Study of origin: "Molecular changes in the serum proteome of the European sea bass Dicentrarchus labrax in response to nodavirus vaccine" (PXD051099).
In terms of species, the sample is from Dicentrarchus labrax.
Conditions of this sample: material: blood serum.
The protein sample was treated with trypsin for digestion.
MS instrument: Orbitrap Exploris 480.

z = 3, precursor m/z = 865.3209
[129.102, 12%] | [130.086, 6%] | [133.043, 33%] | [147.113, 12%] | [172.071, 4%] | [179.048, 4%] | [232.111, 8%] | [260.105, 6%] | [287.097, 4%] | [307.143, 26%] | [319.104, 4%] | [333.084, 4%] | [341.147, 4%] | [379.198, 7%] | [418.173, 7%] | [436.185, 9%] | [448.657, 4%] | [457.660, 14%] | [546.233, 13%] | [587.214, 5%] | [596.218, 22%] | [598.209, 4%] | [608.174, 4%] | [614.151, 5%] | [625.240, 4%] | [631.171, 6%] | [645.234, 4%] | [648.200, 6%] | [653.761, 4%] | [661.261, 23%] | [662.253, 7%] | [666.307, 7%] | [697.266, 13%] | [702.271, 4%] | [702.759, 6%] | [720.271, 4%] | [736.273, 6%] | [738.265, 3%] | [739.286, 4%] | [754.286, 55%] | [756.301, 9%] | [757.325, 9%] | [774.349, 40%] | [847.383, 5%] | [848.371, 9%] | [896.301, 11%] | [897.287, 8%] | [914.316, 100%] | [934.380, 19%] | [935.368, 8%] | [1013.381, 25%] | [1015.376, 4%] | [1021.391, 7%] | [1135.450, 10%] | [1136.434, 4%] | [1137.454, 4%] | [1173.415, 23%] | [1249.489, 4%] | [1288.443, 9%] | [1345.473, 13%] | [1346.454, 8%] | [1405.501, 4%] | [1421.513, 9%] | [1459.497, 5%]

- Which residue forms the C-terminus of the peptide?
  K, lysine.

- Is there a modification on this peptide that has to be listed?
  Yes. The peptide carries the following: carbamidomethylation on C8, carbamidomethylation on C14, carbamidomethylation on C16, carbamidomethylation on C19 and carbamidomethylation on C21.

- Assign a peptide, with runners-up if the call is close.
  KDNGMDIC[Carbamidomethyl]SNNGDC[Carbamidomethyl]VC[Carbamidomethyl]GTC[Carbamidomethyl]EC[Carbamidomethyl]K, 99%

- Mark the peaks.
  914.316 (y7), 754.286 (y6), 774.349 (b7), 133.043 (immonium C(cam)), 307.143 (y2), 1013.381 (y8), 1173.415 (y9), 661.261 (b6), 596.218 (y4), 934.380 (b8), 457.660 (y7^2+), 697.266 (y5), 546.233 (b5), 1345.473 (y11), 129.102 (y1-H2O), 147.113 (y1), 896.301 (y7-H2O), 1135.450 (b10), 1288.443 (y10), 436.185 (y3), 757.325 (b7-NH3), 232.111 (int(C[Carbamidomethyl]V-CO)), 897.287 (y7-NH3), 418.173 (y3-H2O), 130.086 (y1-NH3), 260.105 (int(C[Carbamidomethyl]V)), 702.759 (b13-NH3^2+), 736.273 (y6-H2O), 1459.497 (y12), 587.214 (y9^2+), 702.271 (b13-H2O^2+), 1249.489 (b11), 625.240 (b11^2+), 333.084 (int(GDC[Carbamidomethyl])), 653.761 (b12^2+), 448.657 (y7-H2O^2+), 172.071 (int(NG)), 341.147 (b3-NH3), 287.097 (int(DNG))